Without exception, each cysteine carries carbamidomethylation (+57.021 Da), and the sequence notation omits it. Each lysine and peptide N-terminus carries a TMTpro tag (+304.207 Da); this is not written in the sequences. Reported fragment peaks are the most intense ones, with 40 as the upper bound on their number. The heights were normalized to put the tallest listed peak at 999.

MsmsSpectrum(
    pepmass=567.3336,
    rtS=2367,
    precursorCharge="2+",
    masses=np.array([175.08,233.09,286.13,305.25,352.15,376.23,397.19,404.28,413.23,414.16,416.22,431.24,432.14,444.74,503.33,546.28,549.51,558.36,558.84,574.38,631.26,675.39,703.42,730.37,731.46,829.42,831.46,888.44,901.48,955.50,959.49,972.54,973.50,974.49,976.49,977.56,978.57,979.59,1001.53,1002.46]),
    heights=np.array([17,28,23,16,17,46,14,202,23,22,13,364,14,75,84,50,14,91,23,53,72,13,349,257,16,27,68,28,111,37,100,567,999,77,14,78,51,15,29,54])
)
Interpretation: VVAEQGAR, 99%
Elemental formula: C42[13C]7H85N13[15N]2O15
Bond coverage: 7 of 7
Protein: Putative peptidase (KY5_7738, A0A291QML6)
Organism: Streptomyces formicae
Order taken from the database: none
Peaks accounted for: 431.24 [y4] | 703.42 [b4] | 730.37 [y7] | 404.28 [b1] | 959.49 [b7] | 558.36 [precursor-H2O^2+] | 503.33 [b2] | 631.26 [y6] | 831.46 [b5] | 574.38 [b3] | 546.28 [a3] | 376.23 [a1] | 888.44 [b6] | 286.13 [y3-NH3] | 413.23 [y4-H2O] | 175.08 [y1] | 731.46 [y7 isotope] | 432.14 [y4 isotope]

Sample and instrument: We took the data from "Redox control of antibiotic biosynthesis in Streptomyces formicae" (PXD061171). Source species: Streptomyces formicae. Sample conditions: material: whole-cell biomass; medium: SFM agar; time: 5 days growth. The protease used was trypsin. Instrument = Orbitrap Eclipse; fragmentation = CID. Fragment masses are of low resolution, good to about 0.5 m/z.